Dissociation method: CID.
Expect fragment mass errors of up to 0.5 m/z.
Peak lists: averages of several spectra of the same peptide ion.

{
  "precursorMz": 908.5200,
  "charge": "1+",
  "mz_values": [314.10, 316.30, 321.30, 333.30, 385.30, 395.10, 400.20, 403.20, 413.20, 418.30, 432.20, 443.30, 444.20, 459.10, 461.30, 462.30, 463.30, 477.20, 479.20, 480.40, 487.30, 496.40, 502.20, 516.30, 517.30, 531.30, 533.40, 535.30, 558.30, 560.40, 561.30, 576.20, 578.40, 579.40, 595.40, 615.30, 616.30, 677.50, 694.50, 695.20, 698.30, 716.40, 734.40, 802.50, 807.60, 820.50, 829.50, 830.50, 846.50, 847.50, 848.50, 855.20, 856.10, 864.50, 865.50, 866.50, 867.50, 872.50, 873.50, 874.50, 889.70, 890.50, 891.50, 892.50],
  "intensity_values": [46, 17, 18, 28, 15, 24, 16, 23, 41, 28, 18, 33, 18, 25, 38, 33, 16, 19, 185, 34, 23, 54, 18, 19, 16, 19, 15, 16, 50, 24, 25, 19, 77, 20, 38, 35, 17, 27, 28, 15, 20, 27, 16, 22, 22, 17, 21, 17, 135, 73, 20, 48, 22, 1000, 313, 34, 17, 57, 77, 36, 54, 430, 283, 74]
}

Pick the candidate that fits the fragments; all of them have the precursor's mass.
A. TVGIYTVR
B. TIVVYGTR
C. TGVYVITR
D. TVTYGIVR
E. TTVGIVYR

Candidate B, TIVVYGTR. Matched b and y ions stand at 2 for A, 9 for B, 2 for C, 3 for D and 2 for E.

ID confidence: 0.99
Ions assigned: 479.20 is y4-NH3, 890.50 is p-H2O, 480.40 is y4-NH3 13C